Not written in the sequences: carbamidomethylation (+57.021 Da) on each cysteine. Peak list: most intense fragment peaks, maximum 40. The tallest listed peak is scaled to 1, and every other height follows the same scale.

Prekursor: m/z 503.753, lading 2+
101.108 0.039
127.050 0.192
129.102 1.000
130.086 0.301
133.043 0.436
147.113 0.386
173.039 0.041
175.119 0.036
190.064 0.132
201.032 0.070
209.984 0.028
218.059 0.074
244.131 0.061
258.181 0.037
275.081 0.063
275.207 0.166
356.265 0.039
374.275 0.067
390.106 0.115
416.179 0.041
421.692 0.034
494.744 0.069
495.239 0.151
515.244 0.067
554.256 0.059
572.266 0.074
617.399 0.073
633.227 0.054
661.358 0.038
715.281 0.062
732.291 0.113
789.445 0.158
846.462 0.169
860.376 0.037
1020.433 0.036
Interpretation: CGGDDKVKK
Assignment confidence: 0.99
Theoretical neutral mass: 1005.4913 Da
Share of listed intensity explained: 86%
Backbone bonds with an ion: 7 of 8
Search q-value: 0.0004
Protein: Claudin-7 (CLDN7, O95471)
Protein positions: 107-115
Protein's organism: Homo sapiens
Precursor neutral mass: 1005.491 Da
Peak labels: y1 147.11, y2 275.21, y3 374.28, y5 617.40, y7 789.45, y8 846.46, b2 218.06, b3 275.08, b4 390.11, b6 633.23, b7 732.29, b8 860.38, y1-H2O 129.10, y1-NH3 130.09, y2-NH3 258.18, y3-H2O 356.27, b7-NH3 715.28, b8-H2O++ 421.69, a1 133.04, a2 190.06, parent-H2O++ 494.74, parent-NH3++ 495.24, internal DK 244.13, internal GDDK 416.18, immonium K 101.11

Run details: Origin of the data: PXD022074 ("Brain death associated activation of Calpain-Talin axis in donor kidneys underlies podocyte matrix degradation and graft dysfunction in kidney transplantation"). In terms of species, the sample is from Homo sapiens. Recorded for this sample: run type: fraction series; material: kidney cortex biopsy, pooled; fraction: gel slice 21. The protease used was trypsin. The instrument used was Q Exactive HF.